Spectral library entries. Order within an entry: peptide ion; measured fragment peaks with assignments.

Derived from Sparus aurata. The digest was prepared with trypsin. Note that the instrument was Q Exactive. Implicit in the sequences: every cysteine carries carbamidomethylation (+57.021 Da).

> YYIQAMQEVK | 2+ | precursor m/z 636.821
88.039 52
101.071 150 imm(Q)
102.055 234 imm(E)
104.053 88 imm(M)
110.071 376
115.086 60
120.080 279
127.086 75
129.102 539 y1-H2O
130.086 231 y1-NH3
136.075 999 imm(Y)
141.101 79
143.117 56
147.112 348 y1
157.096 103
169.096 89
171.112 58
171.148 105
173.127 56
175.118 238
183.148 57
185.091 54
186.123 104
199.143 60
199.179 222
201.122 75
203.101 68
212.102 51
214.117 70
215.138 53
223.154 67
227.101 60
227.174 122
228.133 73
229.117 53
231.096 135
240.133 64
246.179 56 y2
249.158 291
258.107 59
258.143 56
276.154 56
277.152 73
286.167 95
288.200 61
299.137 420 a2
313.185 92 int. IQA
327.132 235 b2
356.143 52
358.206 144
375.222 60 y3
571.328 63
634.319 65 y5
705.355 104 y6
714.404 92
780.369 56
815.401 63 y7-H2O
816.387 75 y7-NH3
833.415 130 y7
840.922 131
841.421 149
861.442 53
946.495 123 y8
996.447 127
Match confidence: confident, 99%

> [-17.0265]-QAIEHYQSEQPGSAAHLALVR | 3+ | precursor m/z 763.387
159.090 165
171.111 147
175.118 427 y1
185.091 158
185.164 450 int. LV-CO
198.086 145 int. QS-H2O
199.069 176 int. SE-H2O
212.101 157
213.085 295
213.158 276 int. LV
215.137 158
216.096 281 int. QS
217.080 182 int. SE
246.179 176
295.138 129
300.117 139
341.215 167
354.727 199 y6^2
458.305 429 y4
489.264 224
534.263 223 a5
546.317 612 y11^2
550.754 139
562.257 422 b5
571.389 397 y5
601.833 181 y12-NH3^2
614.357 206
622.315 136
639.315 152
649.292 227
708.446 525 y6
713.327 167
713.830 366
725.320 250 b6
757.708 231 precursor-NH3^3
779.484 508 y7
802.366 211
849.889 128
850.518 272 y8
853.378 473 b7
864.441 130
875.372 128
891.464 129
906.506 174
907.510 202
922.402 176 b8-H2O
937.552 241 y9
940.410 188 b8
960.432 169
994.571 298 y10
995.505 143
1051.434 186 b9-H2O
1052.438 195 b9-H2O+i
1069.451 405 b9
1091.624 999 y11
1100.498 669
1116.569 138
1165.492 147
1167.488 140
1187.531 477
1197.507 643 b10
1298.561 180
1315.587 156
1328.594 226
Match confidence: confident, 99%

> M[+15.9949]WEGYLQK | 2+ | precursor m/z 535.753
74.060 105
84.044 101 imm(E-H2O)
84.081 142 imm(K-NH3)
86.096 999 imm(L/I)
87.055 23
101.071 121 imm(Q)
102.055 59 imm(E)
104.053 28 imm(M)
110.071 83
120.080 138
127.086 110
129.065 31
129.101 193 y1-H2O
130.064 54
130.085 85 y1-NH3
131.117 32
136.075 94 imm(Y)
143.117 80
147.112 147 y1
157.133 30
167.054 39
171.112 31
173.127 34
175.052 30
175.089 70
175.118 66
185.127 27
199.085 56
199.179 209
200.102 26
201.122 35
203.083 32
215.138 23
227.174 43
228.133 27
231.111 25
240.132 50
242.127 57
242.148 53
244.091 30
257.159 43 y2-H2O
258.143 90 y2-NH3
270.122 27 b2-CH4SO
275.169 49 y2
281.122 56
288.201 45
299.060 133
306.125 97 a2
334.120 39 b2
350.132 23 int. EGY
352.159 51
388.252 36 y3
415.034 37
503.750 82 precursor-CH4SO^2
529.200 62
600.378 75
608.336 67 y5
633.352 23
720.384 53
729.421 32
737.378 66 y6
773.319 39
830.430 36
843.462 150
Match confidence: confident, 99%

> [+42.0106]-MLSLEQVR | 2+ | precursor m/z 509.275
72.081 125 imm(V)
74.060 28
84.045 54 imm(E-H2O)
84.081 75
86.097 999 imm(L/I)
87.055 21
88.039 16
92.612 11
98.060 18
101.071 31 imm(Q)
102.055 38 imm(E)
104.053 75 imm(M)
110.071 54
119.081 14
120.080 171
129.102 71
130.086 41
136.075 45
143.117 19
146.063 79 a1
147.112 58
155.081 14
155.117 12
158.091 17 y1-NH3
159.091 15
171.112 17
173.127 82 int. LS-CO
174.057 67 b1
175.118 73 y1
177.101 14
183.076 13
183.111 33 int. LS-H2O
183.149 11
185.164 13
187.143 45
197.127 11
199.179 12
201.122 67 int. LS
204.133 12
207.111 22
211.143 11
215.138 26 int. LE-CO
243.133 14 int. LE
257.159 17 y2-NH3
258.108 13 int. EQ
267.148 13
274.186 13 y2
287.141 57 b2
322.688 10 y5^2
356.162 60 b3-H2O
372.223 12
402.243 60 y3
513.276 12 y4-H2O
531.285 118 y4
551.316 12
644.368 119 y5
731.399 255 y6
844.483 58 y7
Match confidence: confident, 99%